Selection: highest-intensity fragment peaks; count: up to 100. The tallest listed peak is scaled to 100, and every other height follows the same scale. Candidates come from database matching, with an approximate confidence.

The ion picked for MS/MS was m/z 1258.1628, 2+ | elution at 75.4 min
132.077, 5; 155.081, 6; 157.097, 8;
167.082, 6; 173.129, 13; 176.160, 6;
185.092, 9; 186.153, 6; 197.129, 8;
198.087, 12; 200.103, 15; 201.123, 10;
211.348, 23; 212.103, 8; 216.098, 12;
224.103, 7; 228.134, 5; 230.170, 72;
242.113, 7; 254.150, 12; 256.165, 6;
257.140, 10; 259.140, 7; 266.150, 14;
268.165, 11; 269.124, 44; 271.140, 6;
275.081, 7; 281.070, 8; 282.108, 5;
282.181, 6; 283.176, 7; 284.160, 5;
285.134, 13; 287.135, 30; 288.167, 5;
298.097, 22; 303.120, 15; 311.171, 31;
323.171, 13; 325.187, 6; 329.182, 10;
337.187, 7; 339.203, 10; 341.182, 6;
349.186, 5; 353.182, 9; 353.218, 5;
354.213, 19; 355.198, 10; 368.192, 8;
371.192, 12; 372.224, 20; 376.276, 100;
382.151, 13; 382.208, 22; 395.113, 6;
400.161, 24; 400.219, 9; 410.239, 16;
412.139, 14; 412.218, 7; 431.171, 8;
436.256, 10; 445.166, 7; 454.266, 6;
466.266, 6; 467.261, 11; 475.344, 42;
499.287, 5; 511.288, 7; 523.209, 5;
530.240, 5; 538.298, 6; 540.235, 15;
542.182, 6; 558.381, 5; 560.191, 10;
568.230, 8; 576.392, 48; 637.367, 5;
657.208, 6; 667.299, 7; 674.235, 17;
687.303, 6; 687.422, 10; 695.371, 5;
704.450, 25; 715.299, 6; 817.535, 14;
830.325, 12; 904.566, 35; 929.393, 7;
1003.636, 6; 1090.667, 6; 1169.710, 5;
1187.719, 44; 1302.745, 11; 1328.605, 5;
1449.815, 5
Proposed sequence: AGASIVGVNC(cam)HFDPSVSLQTVK(tmt)
Assignment confidence: confident, 99%
Monoisotopic mass: 2514.3103 Da
Precursor error: +0.3 ppm
Backbone bonds with an ion: 15 of 21
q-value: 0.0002
Source protein: Betaine--homocysteine S-methyltransferase 1 (Bhmt, O35490)
Precursor neutral mass: 2514.311 Da
Order taken from the database: A1-A3, G7-H11
Fragment ions:
376.276 y1
475.344 y2
576.392 y3
704.450 y4
817.535 y5
904.566 y6
1003.636 y7
1090.667 y8
1187.719 y9
1302.745 y10
1449.815 y11
200.103 b3
287.135 b4
400.219 b5
499.287 b6
1328.605 b13
558.381 y3-H2O
687.422 y4-NH3
1169.710 y9-H2O
269.124 b4-H2O
382.208 b5-H2O
538.298 b7-H2O
637.367 b8-H2O
259.140 a4
372.224 a5
198.087 int(GAS-H2O)
216.098 int(GAS)
256.165 int(VGV)
266.150 int(PSV-H2O)
271.140 int(GVN)
284.160 int(PSV)
311.171 int(SLQ-H2O)
329.182 int(SLQ)
371.192 int(PSVS)
400.161 int(HFD)
412.139 int(NC(cam)H)
431.171 int(GVNC(cam))
445.166 int(C(cam)HF)
560.191 int(C(cam)HFD)
230.170 tag ion

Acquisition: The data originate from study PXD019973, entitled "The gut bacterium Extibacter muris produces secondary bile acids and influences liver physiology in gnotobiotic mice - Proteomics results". The material is from Mus musculus. Recorded for this sample: material: liver. The peptides result from digestion with trypsin. What were the spectra measured on? Q Exactive HF.